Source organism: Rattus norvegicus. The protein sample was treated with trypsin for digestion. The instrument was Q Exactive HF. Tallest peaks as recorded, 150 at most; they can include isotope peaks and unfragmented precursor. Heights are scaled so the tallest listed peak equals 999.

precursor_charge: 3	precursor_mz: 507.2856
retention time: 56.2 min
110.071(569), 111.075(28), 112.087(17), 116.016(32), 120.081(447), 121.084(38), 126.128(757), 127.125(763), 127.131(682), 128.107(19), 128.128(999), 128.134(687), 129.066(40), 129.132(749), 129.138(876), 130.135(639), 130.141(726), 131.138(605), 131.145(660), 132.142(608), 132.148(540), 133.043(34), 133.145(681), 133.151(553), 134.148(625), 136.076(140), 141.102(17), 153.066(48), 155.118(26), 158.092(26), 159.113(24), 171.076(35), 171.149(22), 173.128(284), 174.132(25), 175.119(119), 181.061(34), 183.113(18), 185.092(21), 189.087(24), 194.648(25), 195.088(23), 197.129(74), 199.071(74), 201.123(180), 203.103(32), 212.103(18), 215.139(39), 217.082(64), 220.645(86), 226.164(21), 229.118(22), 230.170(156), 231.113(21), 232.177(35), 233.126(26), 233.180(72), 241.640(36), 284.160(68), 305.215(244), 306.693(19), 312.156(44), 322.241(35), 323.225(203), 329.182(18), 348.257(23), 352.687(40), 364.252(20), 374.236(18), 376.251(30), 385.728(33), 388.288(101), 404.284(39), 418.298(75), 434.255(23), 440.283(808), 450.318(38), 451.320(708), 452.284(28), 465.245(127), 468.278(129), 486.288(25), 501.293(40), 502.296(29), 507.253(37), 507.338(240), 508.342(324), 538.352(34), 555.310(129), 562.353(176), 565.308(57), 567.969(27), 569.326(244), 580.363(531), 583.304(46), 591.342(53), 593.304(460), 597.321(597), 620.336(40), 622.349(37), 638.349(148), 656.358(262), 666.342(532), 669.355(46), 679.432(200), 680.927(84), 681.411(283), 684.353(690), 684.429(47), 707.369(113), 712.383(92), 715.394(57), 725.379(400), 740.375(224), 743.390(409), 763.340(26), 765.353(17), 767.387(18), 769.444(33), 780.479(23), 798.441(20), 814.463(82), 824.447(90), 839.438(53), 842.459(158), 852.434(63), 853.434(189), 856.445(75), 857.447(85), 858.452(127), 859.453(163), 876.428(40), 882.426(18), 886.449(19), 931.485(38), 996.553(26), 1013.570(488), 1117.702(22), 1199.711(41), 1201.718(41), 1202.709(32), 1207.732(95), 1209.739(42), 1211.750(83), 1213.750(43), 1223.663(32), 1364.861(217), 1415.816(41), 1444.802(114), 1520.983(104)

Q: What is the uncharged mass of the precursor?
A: It comes to 1518.835 Da, via (m/z − 1.00728) × 3.

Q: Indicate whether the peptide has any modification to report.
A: Yes, record a TMTpro tag on the N-terminus, carbamidomethylation on C1 and a TMTpro tag on K7.

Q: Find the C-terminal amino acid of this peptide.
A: Lysine, K.

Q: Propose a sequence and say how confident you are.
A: (tmtpro)-C(cam)QFVTEK(tmtpro)
Confidence: 0.99

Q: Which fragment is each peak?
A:
451.320,y1
226.164,y1 2+
580.363,y2
681.411,y3
780.479,y4
465.245,b1
593.304,b2
740.375,b3
839.438,b4
562.353,y2-H2O
565.308,a2
712.383,a3
120.081,imm. F
133.043,imm. C(cam)
305.215,intact tag
126.128,tag reporter
127.125,tag reporter
127.131,tag reporter
128.128,tag reporter
128.134,tag reporter
129.132,tag reporter
129.138,tag reporter
130.135,tag reporter
130.141,tag reporter
131.138,tag reporter
131.145,tag reporter
132.142,tag reporter
132.148,tag reporter
133.145,tag reporter
133.151,tag reporter
134.148,tag reporter
121.084,imm. F isotope

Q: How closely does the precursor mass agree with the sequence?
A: Calculated m/z 507.2860 implies an error of -0.8 ppm.

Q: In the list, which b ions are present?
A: b1, b2, b3 and b4.